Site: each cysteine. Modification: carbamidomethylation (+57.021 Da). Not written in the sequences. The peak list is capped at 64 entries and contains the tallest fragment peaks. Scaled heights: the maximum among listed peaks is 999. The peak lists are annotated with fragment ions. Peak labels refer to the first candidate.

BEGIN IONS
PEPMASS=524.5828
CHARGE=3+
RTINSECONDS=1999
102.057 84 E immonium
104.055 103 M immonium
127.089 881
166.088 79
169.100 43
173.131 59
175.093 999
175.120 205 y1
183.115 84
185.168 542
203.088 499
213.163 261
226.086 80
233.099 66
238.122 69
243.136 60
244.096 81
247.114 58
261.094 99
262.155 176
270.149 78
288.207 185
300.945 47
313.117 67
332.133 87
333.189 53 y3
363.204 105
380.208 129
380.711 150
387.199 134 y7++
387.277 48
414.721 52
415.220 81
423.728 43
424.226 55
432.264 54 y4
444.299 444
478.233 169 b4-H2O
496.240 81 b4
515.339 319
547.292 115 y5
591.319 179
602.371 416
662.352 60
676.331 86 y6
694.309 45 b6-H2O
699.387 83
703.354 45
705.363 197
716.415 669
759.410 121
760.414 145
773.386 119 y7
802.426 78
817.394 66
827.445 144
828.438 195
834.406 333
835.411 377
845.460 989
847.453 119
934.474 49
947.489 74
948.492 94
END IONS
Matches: {"HMNLESSPEDVSAR": "90%"}
Modified residues: none
Chemical formula: C63H102N20O25S
Mass error: +14.0 ppm
Matched intensity: 11%
Backbone bonds with an ion: 7 of 13
From protein: Transcription termination factor Rho (rho, A0A2X0QN42)
Precursor neutral mass: 1570.727 Da
Stretches of unproven order: H1-L4, E5-S7, S12-A13
Probably co-isolated: AMENSAGVLR (2+), giving 203.09 b2, 288.21 y2, 332.13 b3, 387.28 y3, 444.30 y4, 515.34 y5, 602.37 y6, 716.42 y7, 845.46 y8

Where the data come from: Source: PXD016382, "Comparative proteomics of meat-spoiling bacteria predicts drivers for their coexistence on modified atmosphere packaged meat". The protease used was trypsin. Instrument and fragmentation method: Q Exactive HF-X, HCD.